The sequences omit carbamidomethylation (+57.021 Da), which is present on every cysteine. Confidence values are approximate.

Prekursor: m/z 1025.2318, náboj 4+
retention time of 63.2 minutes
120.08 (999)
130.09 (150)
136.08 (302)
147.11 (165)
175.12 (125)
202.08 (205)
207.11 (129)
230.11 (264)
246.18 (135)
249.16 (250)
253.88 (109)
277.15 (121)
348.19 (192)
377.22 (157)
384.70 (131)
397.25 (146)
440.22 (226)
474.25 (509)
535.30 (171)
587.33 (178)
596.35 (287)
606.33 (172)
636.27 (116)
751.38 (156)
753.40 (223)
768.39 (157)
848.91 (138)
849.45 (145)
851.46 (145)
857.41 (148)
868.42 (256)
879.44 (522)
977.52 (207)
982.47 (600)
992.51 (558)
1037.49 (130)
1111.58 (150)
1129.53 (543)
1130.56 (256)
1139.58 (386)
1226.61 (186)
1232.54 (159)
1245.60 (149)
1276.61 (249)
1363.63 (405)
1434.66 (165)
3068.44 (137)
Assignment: GLLHSDQQLFSGGSTNAQVNAYSSNSASFFNDFASAMVK
Conf.: 90%
Mods: none
Formula: C178H265N49O61S
Calculated monoisotopic mass: 4096.8861 Da
Explained intensity: 69%
Bonds covered: 18 of 38
Protein: Peroxidase (OLEA9_A024386, A0A8S0U4X4)
Organism: Olea europaea
Ions assigned:
  147.11 y1
  246.18 y2
  377.22 y3
  535.30 y5
  606.33 y6
  753.40 y7
  868.42 y8
  982.47 y9
  1129.53 y10
  1276.61 y11
  1363.63 y12
  1434.66 y13
  751.38 b7
  879.44 b8
  440.22 b8++
  992.51 b9
  1139.58 b10
  1226.61 b11
  857.41 b17++
  130.09 y1-NH3
  848.91 b17-NH3++
  1111.58 a10
  202.08 internal-SN
  230.11 internal-ASA
  348.19 internal-LFS
  120.08 imm F
  136.08 imm Y

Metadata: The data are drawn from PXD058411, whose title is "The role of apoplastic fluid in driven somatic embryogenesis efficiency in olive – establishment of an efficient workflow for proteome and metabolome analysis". The sample was obtained from Olea europaea subsp. europaea. Recorded for this sample: strain: cultivar Galega vulgar, embryogenic line; material: conditioned culture medium (secretome). Enzyme: trypsin. Instrument | Orbitrap Exploris 240.